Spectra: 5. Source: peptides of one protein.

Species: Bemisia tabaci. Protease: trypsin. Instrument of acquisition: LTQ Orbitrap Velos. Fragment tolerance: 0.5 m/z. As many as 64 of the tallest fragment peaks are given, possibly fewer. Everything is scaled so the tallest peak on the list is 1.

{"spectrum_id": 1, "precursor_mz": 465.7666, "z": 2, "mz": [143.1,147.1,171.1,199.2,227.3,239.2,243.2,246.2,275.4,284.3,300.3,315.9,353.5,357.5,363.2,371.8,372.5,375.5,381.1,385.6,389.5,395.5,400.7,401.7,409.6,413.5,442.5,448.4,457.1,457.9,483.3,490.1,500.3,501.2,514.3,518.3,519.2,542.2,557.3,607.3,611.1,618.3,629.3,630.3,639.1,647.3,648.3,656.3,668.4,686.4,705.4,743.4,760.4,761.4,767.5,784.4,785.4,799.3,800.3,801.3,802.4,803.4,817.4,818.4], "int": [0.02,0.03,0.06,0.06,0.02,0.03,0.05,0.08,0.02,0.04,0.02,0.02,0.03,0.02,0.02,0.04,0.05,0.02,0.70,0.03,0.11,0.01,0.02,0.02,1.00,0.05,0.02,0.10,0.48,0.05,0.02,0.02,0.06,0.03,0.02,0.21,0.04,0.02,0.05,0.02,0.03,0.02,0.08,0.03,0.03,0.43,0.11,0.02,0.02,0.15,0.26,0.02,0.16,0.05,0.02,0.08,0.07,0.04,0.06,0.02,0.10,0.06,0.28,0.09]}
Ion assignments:
147.1 → y1
518.3 → y4
647.3 → y5
760.4 → y6
381.1 → y6^2
817.4 → y7
409.6 → y7^2
171.1 → b2
542.2 → b5
656.3 → b6
784.4 → b7
500.3 → y4-H2O
629.3 → y5-H2O
743.4 → y6-NH3
799.3 → y7-H2O
767.5 → b7-NH3
143.1 → a2
457.1 → p-H2O^2
519.2 → y4 iso1
648.3 → y5 iso1
761.4 → y6 iso1
818.4 → y7 iso1
Plausible peptides:
1. LGLEENKK (high, 99%)

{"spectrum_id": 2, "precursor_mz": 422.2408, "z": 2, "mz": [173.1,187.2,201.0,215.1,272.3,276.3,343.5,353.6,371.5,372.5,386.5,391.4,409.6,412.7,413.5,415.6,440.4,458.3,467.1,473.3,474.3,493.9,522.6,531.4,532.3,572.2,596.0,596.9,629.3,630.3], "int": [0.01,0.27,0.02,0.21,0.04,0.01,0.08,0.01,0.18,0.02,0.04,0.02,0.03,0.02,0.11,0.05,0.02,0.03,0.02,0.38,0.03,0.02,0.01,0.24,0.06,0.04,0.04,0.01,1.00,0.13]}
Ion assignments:
386.5 → y3
473.3 → y4
572.2 → y5
629.3 → y6
215.1 → b2
458.3 → b5
187.2 → a2
371.5 → b4 or y7^2
413.5 → p-H2O^2
474.3 → y4 iso1
630.3 → y6 iso1
Plausible peptides:
1. TLGVSPNR (fairly high, 90%)

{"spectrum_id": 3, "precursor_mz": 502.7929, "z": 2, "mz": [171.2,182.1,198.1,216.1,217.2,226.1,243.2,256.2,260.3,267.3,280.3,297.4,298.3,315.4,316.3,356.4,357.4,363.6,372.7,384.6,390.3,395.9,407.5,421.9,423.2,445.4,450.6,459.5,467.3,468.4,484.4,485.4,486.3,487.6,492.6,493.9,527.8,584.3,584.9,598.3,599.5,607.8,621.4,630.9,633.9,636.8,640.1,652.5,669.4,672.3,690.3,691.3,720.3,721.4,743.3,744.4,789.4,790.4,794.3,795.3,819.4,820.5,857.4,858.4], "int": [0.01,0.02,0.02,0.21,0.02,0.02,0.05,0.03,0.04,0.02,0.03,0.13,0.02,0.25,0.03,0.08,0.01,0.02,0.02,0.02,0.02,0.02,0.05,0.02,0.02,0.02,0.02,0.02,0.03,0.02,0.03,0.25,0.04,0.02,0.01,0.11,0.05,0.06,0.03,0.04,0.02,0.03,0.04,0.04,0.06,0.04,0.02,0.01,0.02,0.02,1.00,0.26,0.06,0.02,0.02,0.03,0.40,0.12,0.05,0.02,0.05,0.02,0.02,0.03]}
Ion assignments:
260.3 → y2
297.4 → y5^2
690.3 → y6
789.4 → y7
216.1 → b2
598.3 → b6
858.4 → b8
243.2 → y2-NH3
198.1 → b2-H2O
493.9 → p-H2O^2
599.5 → b6 iso1
691.3 → y6 iso1
790.4 → y7 iso1
Plausible peptides:
1. SKVPADFLK (high, 99%)

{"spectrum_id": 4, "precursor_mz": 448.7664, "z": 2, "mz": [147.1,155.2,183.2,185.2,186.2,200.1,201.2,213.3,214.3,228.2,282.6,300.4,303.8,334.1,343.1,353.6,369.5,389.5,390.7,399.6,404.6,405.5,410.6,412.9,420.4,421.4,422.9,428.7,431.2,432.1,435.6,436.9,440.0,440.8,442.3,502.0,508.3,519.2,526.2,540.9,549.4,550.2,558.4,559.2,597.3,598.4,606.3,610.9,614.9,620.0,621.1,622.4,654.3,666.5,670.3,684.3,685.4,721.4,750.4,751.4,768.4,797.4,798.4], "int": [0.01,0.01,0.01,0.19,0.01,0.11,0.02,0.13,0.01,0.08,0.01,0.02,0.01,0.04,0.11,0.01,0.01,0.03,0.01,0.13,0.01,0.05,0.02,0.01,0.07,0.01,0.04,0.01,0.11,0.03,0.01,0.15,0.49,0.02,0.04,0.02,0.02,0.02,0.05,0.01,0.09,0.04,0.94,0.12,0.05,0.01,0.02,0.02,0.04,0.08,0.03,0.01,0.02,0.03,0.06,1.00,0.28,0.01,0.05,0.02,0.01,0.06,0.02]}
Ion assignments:
526.2 → y4
597.3 → y5
684.3 → y6
797.4 → y7
399.6 → y7^2
213.3 → b2
750.4 → b7
666.5 → y6-H2O
185.2 → a2
343.1 → y6^2 or a4
440.0 → p-H2O^2
598.4 → y5 iso1
685.4 → y6 iso1
751.4 → b7 iso1
798.4 → y7 iso1
Plausible peptides:
1. VLSAHLEK (fairly high, 90%)

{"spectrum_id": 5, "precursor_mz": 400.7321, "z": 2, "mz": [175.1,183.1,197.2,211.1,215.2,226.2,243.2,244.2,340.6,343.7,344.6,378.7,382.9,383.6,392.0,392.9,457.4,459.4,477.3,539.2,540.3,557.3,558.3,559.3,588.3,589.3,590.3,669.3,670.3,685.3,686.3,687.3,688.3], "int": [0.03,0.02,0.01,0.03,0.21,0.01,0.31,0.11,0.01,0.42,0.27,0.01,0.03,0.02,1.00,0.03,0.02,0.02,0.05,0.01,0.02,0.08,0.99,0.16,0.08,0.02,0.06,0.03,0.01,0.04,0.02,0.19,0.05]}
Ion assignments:
457.4 → y4
558.3 → y5
687.3 → y6
243.2 → b2
557.3 → b5
669.3 → y6-H2O
215.2 → a2
392.0 → p-H2O^2
559.3 → y5 iso1
688.3 → y6 iso1
Plausible peptides:
1. IETNVPK (fairly high, 90%)

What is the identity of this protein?
L-dopachrome isomerase (BEMITA_LOCUS6877, A0A9P0G3U9).

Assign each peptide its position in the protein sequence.
IETNVPK (6-12), SKVPADFLK (13-21), LGLEENKK (68-75), VLSAHLEK (79-86), TLGVSPNR (87-94).

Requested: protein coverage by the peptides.
The peptides cover 40 of the 119 residues, i.e. 34%.